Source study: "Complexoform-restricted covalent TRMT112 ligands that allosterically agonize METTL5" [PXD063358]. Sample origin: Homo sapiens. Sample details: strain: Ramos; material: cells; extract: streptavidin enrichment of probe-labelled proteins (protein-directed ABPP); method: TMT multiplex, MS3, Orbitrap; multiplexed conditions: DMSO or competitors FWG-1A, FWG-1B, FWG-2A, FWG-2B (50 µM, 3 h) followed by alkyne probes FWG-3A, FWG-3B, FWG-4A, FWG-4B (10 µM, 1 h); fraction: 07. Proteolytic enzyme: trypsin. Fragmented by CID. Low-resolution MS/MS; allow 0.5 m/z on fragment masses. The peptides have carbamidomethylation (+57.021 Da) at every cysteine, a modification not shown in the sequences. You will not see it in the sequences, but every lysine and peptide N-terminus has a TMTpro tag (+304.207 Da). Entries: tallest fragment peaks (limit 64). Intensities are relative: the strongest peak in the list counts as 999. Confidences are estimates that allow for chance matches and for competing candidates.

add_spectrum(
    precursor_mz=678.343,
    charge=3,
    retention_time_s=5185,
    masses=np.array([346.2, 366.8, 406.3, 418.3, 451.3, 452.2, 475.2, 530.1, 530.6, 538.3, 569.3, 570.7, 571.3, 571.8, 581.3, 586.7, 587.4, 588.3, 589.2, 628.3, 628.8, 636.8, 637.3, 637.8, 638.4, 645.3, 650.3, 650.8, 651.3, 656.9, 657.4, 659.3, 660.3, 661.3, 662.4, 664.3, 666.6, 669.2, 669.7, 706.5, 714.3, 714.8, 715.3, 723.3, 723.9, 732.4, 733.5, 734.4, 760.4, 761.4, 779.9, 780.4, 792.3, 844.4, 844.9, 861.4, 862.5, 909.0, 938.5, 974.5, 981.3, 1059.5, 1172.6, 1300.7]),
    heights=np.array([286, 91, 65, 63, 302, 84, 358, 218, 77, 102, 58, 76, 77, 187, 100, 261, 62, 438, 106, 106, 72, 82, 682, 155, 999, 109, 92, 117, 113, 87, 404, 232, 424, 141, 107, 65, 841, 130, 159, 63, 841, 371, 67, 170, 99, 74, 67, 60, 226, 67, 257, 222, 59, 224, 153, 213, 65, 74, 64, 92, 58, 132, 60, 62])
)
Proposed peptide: YLTM[Oxidation]DDLTTALEGNR
Estimated confidence: high, 99%
Could also be: none in contention
Modified residues: oxidation on M4; Molecular formula: C80[13C]7H142N20[15N]2O31S; Monoisotopic mass: 2032.0108 Da; Intensity explained: 41%; Cleavages seen: 8 of 14; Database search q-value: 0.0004; Species: Homo sapiens; Precursor neutral mass: 2032.007 Da
Annotated peaks: 714.3 b_10-H2O 2+, 637.3 b_8 2+, 588.3 y_5, 475.2 y_4, 346.2 y_3, 586.7 b_7 2+, 779.9 b_11 2+, 659.3 y_6, 760.4 y_7, 861.4 y_8, 723.3 b_10 2+, 844.9 b_12 2+, 1059.5 b_6, 589.2 y_5 iso1, 628.3 b_8-H2O 2+, 581.3 b_2, 974.5 y_9, 571.3 y_5-NH3, 761.4 y_7 iso1, 862.5 y_8 iso1, 1172.6 b_7